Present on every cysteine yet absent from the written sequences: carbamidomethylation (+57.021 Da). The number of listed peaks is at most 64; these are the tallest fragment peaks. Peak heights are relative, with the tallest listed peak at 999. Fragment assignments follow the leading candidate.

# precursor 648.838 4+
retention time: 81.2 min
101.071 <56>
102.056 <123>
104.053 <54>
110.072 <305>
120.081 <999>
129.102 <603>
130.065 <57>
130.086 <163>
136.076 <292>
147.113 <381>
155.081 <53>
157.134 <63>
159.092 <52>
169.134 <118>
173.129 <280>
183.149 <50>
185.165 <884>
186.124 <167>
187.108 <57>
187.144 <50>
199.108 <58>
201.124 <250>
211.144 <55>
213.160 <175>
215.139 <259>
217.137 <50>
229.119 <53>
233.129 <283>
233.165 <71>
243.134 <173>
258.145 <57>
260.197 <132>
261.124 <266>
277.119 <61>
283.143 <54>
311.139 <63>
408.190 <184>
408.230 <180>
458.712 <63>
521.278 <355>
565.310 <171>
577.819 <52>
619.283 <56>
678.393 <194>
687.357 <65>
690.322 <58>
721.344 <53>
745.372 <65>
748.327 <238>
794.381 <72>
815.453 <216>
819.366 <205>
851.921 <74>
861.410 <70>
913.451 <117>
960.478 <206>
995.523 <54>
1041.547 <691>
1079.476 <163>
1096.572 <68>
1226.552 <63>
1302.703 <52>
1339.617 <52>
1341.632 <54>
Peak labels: 147.113 [y1 +K], 565.310 [y4 +FRD], 678.393 [y5 +I], 815.453 [y6 +H], 408.230 [y6²⁺], 1041.547 [y8 +PE], 521.278 [y8²⁺], 577.819 [y9²⁺ +L], 213.160 [b2 +VI], 960.478 [b8], 129.102 [y1-H2O], 130.086 [y1-NH3], 185.165 [a2], 183.149 [internal LP-CO], 211.144 [internal LP], 215.139 [internal IE-CO], 233.129 [internal PY-CO], 243.134 [internal IE], 261.124 [internal PY], 283.143 [internal YF-CO], 311.139 [internal YF], 408.190 [internal PYF], 102.056 [imm E], 104.053 [imm M], 110.072 [imm H], 120.081 [imm F], 136.076 [imm Y]
Assignment: VIETRTMEAPYFLPEHIFRDK 90%
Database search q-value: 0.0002 | Species: Mus musculus | Neutral mass: 2591.323 Da

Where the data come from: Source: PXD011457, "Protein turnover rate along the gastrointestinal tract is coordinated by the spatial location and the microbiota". Species: Mus musculus. Proteolysis: trypsin. The experiment used HCD for fragmentation.